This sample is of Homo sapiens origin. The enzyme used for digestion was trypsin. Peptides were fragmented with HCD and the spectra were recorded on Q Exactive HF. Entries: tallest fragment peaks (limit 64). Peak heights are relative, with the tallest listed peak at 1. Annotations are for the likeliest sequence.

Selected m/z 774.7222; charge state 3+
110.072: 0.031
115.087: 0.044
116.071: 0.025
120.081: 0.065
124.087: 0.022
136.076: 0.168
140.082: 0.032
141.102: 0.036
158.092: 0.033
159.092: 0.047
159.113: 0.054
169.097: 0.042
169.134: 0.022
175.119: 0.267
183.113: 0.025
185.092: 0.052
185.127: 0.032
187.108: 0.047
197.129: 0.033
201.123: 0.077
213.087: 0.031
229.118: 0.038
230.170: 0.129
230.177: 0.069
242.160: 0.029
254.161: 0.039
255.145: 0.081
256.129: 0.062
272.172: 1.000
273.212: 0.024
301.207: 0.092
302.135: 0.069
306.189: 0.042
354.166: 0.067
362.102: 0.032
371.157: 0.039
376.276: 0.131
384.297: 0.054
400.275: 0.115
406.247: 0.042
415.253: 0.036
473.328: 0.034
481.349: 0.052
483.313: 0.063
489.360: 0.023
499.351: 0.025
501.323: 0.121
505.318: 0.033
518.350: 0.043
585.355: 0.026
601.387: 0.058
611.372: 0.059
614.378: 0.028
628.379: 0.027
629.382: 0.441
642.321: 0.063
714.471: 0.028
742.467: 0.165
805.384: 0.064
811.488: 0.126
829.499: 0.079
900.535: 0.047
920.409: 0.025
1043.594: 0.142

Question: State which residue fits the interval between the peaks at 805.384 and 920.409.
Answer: The match is aspartate (D): gap 115.025, residue mass 115.027.

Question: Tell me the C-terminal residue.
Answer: R = arginine.

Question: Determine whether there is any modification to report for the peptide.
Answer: Yes, namely a TMT 6/10/11-plex tag on the N-terminus.

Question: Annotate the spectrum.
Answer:
175.12	y1
272.17	y2
642.32	y6
805.38	y7
920.41	y8
301.21	b1
400.28	b2
501.32	b3
629.38	b4
742.47	b5
829.50	b6
1043.59	b8
158.09	y1-NH3
254.16	y2-H2O
255.15	y2-NH3
483.31	b3-H2O
611.37	b4-H2O
811.49	b6-H2O
273.21	a1
473.33	a3
601.39	a4
714.47	a5
141.10	int(PA-CO)
159.11	int(SV-CO)
169.10	int(PA)
183.11	int(VT-H2O)
185.09	int(DP-CO)
187.11	int(SV)
201.12	int(VT)
213.09	int(DP)
229.12	int(DL)
256.13	int(PAS)
302.14	int(SVD)
362.10	int(MDD)
371.16	int(PASD)
136.08	imm Y
230.17	cleaved tag

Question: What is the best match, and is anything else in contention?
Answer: [+229.1629]-AVTQISVDLMDDYPASDPR 99%